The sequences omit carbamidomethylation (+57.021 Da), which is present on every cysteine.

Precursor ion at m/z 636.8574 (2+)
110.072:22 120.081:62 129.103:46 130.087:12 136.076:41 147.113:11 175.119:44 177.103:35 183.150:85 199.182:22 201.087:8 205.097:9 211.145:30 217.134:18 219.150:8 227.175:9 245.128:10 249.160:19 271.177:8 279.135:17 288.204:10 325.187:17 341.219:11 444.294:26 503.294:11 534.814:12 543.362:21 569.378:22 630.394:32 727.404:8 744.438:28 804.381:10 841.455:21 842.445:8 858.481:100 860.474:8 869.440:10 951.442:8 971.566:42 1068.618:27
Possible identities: {"GFPLNNSVGVLR": "99%"}
Modified residues: none | Elemental formula: C57H93N17O16 | Theoretical neutral mass: 1271.6986 Da | Precursor mass error: +1.3 ppm | Intensity explained: 68% | Bonds covered: 9 of 11 | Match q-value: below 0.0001 | Residues whose order the peaks leave open: G1-F2, G9-V10
Explained peaks: 175.119 y1 | 288.204 y2 | 444.294 y4 | 543.362 y5 | 630.394 y6 | 744.438 y7 | 858.481 y8 | 971.566 y9 | 1068.618 y10 | 534.814 y10²⁺ | 205.097 b2 | 271.177 y2-NH3 | 727.404 y7-NH3 | 841.455 y8-NH3 | 177.103 a2 | 183.150 int(PL-CO) | 211.145 int(PL) | 217.134 int(FP-CO) | 245.128 int(FP) | 325.187 int(PLN) | 120.081 F immonium

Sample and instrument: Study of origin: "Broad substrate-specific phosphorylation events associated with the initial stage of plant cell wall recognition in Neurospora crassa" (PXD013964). Organism of origin: Neurospora crassa. Recorded for this sample: strain: FGSC 2489; genotype: wild type; medium: Vogel's salts, pre-grown on 2% sucrose; treatment: cellobiose; dose: 0.5%; time: 2 minute. The digestion used trypsin. Acquisition instrument: Q Exactive.